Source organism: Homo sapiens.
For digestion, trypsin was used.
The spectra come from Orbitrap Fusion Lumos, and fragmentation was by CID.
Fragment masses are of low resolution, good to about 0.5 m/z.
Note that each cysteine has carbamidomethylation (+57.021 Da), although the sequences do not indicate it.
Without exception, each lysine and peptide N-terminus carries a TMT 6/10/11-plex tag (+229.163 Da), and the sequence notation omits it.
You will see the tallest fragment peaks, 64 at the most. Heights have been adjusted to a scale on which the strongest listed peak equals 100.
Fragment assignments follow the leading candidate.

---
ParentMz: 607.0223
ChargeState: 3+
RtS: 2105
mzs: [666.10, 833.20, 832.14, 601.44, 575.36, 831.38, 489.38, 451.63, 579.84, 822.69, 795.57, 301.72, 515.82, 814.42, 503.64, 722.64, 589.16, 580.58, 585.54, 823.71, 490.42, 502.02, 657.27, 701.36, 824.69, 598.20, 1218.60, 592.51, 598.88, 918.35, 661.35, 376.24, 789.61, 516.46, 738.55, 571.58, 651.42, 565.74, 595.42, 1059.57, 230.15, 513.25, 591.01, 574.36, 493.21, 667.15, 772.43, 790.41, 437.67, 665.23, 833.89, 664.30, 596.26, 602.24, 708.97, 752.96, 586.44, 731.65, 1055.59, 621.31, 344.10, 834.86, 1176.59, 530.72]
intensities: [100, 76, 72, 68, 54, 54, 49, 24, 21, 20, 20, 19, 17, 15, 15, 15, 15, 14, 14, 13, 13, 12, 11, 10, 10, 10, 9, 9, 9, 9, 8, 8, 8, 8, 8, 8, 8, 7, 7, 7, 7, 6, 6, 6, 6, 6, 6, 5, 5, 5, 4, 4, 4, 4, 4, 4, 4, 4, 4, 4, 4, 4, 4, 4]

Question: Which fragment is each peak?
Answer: b1 (344.10), y1 (376.24), y2 (489.38), y2 iso1 (490.42), b6++ (579.84), precursor-H2O+++ (601.44), y4 (661.35), b8++ (666.10), b9++ (722.64), y9++ (738.55), y5 (789.61), y5 iso1 (790.41), y6 (918.35)

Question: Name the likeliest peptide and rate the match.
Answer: {"NAKEEQGDLK": "99%"}

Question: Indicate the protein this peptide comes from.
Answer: Zinc finger MYM-type protein 4 (ZMYM4, Q5VZL5), residues 1222 to 1231.

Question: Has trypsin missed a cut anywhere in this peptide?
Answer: Total missed: 1 (after K3).

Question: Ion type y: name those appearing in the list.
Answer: y1, y2, y4, y5, y6 and y9.